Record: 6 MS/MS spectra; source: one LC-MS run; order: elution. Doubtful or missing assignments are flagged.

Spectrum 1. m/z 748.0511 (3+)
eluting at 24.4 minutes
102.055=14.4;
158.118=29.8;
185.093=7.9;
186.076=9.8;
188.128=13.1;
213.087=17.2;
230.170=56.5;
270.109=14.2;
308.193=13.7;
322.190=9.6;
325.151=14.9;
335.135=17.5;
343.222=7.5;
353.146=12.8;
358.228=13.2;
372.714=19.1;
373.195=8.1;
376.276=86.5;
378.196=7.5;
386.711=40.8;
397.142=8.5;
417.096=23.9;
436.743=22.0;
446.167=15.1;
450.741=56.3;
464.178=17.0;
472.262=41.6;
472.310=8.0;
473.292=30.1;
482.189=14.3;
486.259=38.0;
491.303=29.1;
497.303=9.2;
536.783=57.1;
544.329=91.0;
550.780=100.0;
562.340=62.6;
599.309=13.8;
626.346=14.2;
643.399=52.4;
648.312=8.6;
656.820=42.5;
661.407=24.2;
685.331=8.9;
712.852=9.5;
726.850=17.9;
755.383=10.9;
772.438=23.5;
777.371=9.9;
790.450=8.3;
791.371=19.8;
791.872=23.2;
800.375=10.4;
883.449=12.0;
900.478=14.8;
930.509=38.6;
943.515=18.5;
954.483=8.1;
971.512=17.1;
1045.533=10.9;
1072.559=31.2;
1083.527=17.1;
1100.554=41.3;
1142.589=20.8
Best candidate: (+229.16)-QREEQAEPDGT(-18.01)EVADK(+229.16) - likely, 80%; else (+229.16)-QREEQAEPDGTE(-18.01)VADK(+229.16) - unlikely, 5%
Positional isomers that this scan does not fully resolve.
Precursor neutral mass: 2241.131 Da
Fragment matches under the best match: {"102.06": "E immonium", "185.09": "PD-28 internal", "213.09": "PD internal", "230.17": "tag ion", "270.11": "PDG internal", "322.19": "b(3)^2", "353.15": "PDGT(-18.01) internal", "358.23": "b(1)", "376.28": "y(1)", "378.20": "b(4)-17^2", "386.71": "b(4)^2", "450.74": "b(5)^2", "473.29": "y(2)-18", "482.19": "PDGT(-18.01)E internal", "486.26": "b(6)^2", "491.30": "y(2)", "497.30": "b(2)-17", "544.33": "y(3)-18", "550.78": "b(7)^2", "562.34": "y(3)", "599.31": "b(8)^2", "626.35": "b(3)-17", "643.40": "y(4)-18", "648.31": "b(9)-17^2", "656.82": "b(9)^2", "661.41": "y(4)", "685.33": "b(10)^2", "726.85": "b(11)^2", "755.38": "b(4)-17", "772.44": "y(5)-18", "790.45": "y(5)", "791.37": "b(12)^2", "791.87": "y(13)-17^2", "883.45": "b(5)-17", "900.48": "b(5)", "930.51": "y(7)", "943.52": "a(6)", "954.48": "b(6)-17", "971.51": "b(6)", "1045.53": "y(8)", "1072.56": "a(7)", "1083.53": "b(7)-17", "1100.55": "b(7)", "1142.59": "y(9)"}

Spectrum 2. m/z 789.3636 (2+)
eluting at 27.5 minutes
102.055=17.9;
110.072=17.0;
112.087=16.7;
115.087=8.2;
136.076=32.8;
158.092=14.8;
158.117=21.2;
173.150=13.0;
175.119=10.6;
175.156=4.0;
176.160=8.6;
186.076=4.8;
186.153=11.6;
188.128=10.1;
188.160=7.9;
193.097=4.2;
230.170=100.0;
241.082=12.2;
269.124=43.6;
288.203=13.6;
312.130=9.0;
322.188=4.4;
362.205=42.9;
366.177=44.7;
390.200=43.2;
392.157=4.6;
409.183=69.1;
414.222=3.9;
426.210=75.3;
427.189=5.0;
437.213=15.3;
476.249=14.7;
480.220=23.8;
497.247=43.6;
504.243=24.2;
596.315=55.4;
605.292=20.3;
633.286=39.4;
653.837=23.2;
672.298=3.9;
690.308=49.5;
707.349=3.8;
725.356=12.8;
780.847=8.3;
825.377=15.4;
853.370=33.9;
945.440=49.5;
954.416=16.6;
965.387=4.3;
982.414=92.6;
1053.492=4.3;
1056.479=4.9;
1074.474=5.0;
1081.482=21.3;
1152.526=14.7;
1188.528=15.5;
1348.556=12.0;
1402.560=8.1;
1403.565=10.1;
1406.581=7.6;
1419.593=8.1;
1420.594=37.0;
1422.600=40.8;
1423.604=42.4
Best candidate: (+229.16)-C(+57.02)NEGYEVAPD(-18.01)GR - probable, 85%
Modified residues: a TMT 6/10/11-plex tag on the N-terminus, carbamidomethylation on C1 and dehydration on D10
Mass error: -1.0 ppm
Precursor neutral mass: 1576.713 Da
Fragment matches: {"102.06": "E immonium", "112.09": "R-17 immonium", "136.08": "Y immonium", "158.09": "y(1)-17", "175.12": "y(1)", "230.17": "tag ion", "312.13": "y(3)-17", "362.21": "a(1)", "390.20": "b(1)", "409.18": "y(4)-17", "426.21": "y(4)", "476.25": "a(2)", "480.22": "y(5)-17", "497.25": "y(5)", "504.24": "b(2)", "596.32": "y(6)", "605.29": "a(3)", "633.29": "b(3)", "672.30": "b(4)-18", "690.31": "b(4)", "707.35": "y(7)-18", "725.36": "y(7)", "780.85": "parent-17^2", "825.38": "a(5)", "853.37": "b(5)", "945.44": "y(9)", "954.42": "a(6)", "965.39": "b(6)-17", "982.41": "b(6)", "1053.49": "a(7)", "1056.48": "y(10)-18", "1081.48": "b(7)", "1152.53": "b(8)", "1188.53": "y(11)"}

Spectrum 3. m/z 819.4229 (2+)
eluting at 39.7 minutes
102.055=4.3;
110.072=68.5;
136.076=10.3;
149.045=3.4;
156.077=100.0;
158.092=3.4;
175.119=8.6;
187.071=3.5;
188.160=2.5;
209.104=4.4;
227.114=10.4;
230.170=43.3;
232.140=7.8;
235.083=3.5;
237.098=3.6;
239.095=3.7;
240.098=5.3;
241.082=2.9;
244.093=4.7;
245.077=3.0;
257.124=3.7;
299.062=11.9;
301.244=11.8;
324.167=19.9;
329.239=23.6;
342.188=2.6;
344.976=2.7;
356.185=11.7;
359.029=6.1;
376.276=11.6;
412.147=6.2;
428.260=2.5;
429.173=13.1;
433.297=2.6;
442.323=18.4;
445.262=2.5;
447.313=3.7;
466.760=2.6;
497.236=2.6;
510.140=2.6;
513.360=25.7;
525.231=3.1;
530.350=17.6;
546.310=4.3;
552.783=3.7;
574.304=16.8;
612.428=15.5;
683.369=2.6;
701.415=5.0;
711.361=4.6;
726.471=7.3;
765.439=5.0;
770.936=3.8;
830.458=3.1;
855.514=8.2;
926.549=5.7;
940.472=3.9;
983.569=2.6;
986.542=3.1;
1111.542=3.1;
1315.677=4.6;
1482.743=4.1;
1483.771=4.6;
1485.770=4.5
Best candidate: (+229.16)-VLAVNEAGESDPAH - confident, 99%
Modified residues: a TMT 6/10/11-plex tag on the N-terminus
Mass error: +3.2 ppm
Precursor neutral mass: 1636.831 Da
Fragment matches: {"102.06": "E immonium", "110.07": "H immonium", "156.08": "y(1)", "187.07": "GE internal", "209.10": "y(2)-18", "227.11": "y(2)", "230.17": "tag ion", "244.09": "NE internal", "301.24": "a(1)", "324.17": "y(3)", "329.24": "b(1)", "442.32": "b(2)", "513.36": "b(3)", "612.43": "b(4)", "726.47": "b(5)", "855.51": "b(6)", "926.55": "b(7)", "983.57": "b(8)"}

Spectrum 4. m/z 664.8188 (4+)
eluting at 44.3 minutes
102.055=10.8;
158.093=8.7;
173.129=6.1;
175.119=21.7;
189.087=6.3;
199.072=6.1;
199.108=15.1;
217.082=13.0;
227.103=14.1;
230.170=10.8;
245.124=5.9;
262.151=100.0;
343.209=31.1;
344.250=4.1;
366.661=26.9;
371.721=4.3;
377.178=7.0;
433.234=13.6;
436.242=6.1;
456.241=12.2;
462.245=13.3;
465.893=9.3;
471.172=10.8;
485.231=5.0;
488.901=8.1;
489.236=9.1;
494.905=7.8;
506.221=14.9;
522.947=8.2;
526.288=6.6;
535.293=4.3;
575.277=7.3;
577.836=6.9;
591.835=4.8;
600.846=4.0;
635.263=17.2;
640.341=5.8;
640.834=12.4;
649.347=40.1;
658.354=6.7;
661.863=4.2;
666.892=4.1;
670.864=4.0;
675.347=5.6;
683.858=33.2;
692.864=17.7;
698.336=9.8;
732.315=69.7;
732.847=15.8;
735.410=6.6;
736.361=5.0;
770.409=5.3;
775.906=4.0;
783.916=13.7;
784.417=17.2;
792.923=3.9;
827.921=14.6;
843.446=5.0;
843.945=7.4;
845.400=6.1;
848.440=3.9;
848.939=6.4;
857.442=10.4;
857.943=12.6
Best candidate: (+229.16)-RMS(+79.97)REPTLDSISELPEEDSR - probable, 95%
Modified residues: a TMT 6/10/11-plex tag on the N-terminus and phosphorylation on S3
Mass error: +1.8 ppm
Precursor neutral mass: 2655.246 Da
Fragment matches: {"102.06": "E immonium", "158.09": "y(1)-17", "175.12": "y(1)", "189.09": "SE-28 internal", "199.07": "SE-18 internal", "199.11": "PT internal", "217.08": "SE internal", "227.10": "EP internal", "230.17": "tag ion", "245.12": "y(2)-17", "262.15": "y(2)", "366.66": "y(6)^2", "371.72": "b(4)-98^2", "377.18": "y(3)", "436.24": "b(5)-98^2", "465.89": "b(9)^3", "471.17": "PEED internal", "485.23": "b(5)^2", "494.91": "b(10)^3", "506.22": "y(4)", "535.29": "b(7)-98^2", "575.28": "b(7)-18^2", "591.84": "b(8)-98^2", "635.26": "y(5)", "649.35": "b(9)-98^2", "692.86": "b(10)-98^2", "698.34": "b(9)^2", "732.32": "y(6)", "732.85": "b(10)-18^2", "792.92": "b(12)-98^2", "845.40": "y(7)", "857.44": "b(13)-98^2", "857.94": "b(13)-98^2 iso1"}

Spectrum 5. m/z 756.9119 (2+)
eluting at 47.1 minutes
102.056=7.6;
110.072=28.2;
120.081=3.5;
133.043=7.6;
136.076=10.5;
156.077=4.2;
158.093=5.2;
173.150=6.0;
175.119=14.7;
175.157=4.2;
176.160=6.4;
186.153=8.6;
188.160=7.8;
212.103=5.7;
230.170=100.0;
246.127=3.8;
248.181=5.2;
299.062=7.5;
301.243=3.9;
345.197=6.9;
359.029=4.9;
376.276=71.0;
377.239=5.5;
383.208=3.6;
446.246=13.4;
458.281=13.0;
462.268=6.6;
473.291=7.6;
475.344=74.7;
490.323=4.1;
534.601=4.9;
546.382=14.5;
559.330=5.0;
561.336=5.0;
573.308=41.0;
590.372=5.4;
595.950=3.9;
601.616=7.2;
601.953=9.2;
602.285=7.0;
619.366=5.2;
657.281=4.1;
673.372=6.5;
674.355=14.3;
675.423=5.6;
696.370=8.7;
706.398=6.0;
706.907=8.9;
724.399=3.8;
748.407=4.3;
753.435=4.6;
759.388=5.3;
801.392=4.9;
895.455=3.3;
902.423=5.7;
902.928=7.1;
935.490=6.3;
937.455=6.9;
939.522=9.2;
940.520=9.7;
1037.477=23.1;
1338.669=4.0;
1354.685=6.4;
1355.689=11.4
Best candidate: (+229.16)-K(+100.02)DWYDVK(+229.16) isolated at M+1 - probable, 90%
Modified residues: a TMT 6/10/11-plex tag on the N-terminus, succinylation on K1 and a TMT 6/10/11-plex tag on K7
Precursor neutral mass: 1511.809 Da (M+1 peak)
Fragment matches: {"136.08": "Y immonium", "230.17": "tag ion", "376.28": "y(1)", "458.28": "b(1)", "475.34": "y(2)", "573.31": "b(2)", "590.37": "y(3)", "753.44": "y(4)", "759.39": "b(3)", "939.52": "y(5)", "940.52": "y(5) iso1", "1037.48": "b(5)"}

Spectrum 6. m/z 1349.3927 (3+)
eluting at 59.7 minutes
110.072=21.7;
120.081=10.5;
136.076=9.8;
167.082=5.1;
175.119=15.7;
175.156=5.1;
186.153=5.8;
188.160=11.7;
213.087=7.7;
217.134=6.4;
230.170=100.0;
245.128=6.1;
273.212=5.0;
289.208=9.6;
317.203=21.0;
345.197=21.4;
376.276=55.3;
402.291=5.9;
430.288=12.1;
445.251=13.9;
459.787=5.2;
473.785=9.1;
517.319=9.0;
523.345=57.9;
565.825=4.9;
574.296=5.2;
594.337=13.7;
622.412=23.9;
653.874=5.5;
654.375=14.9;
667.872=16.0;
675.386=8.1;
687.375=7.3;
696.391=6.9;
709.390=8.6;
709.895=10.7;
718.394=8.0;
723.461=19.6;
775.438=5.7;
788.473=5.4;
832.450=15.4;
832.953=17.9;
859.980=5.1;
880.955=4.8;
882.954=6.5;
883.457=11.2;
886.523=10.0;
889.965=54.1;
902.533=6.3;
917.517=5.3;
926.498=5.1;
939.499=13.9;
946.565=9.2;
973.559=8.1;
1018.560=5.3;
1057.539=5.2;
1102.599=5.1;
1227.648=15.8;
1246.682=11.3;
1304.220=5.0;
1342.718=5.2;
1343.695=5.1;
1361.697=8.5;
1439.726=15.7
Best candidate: (+229.16)-SLSGTLTELDDK(+229.16)LSSGLTSGALPDAVNQQLEAAQR isolated at M+2 - probable, 90%
Modified residues: a TMT 6/10/11-plex tag on the N-terminus and a TMT 6/10/11-plex tag on K12
Precursor neutral mass: 4045.156 Da (M+2 peak)
Fragment matches: {"175.12": "y(1)", "230.17": "tag ion", "289.21": "a(1)", "317.20": "b(1)", "402.29": "a(2)", "430.29": "b(2)", "445.25": "y(4)", "517.32": "b(3)", "574.30": "y(5)", "675.39": "b(5)", "687.38": "y(6)", "788.47": "b(6)", "859.98": "b(12)^2", "1018.56": "b(8)", "1057.54": "y(9)", "1227.65": "y(11)", "1246.68": "b(10)", "1342.72": "parent-18^3", "1343.70": "b(11)-18", "1361.70": "b(11)", "1439.73": "y(13)"}

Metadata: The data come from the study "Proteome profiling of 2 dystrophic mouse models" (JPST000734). This sample is of Mus musculus origin. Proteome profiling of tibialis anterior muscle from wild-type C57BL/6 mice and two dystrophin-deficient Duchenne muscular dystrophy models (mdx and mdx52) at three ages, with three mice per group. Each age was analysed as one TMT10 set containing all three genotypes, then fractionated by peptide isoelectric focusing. Conditions of this sample: strain: C57BL/6 background; material: tibialis anterior muscle; health: mixed: healthy and Duchenne muscular dystrophy models; time: 16 weeks of age; multiplexed genotypes: wild type, mdx, mdx52 (3 mice each); fraction: IEF fraction 22. The digestion used trypsin. Recorded with HCD fragmentation (instrument: Q Exactive).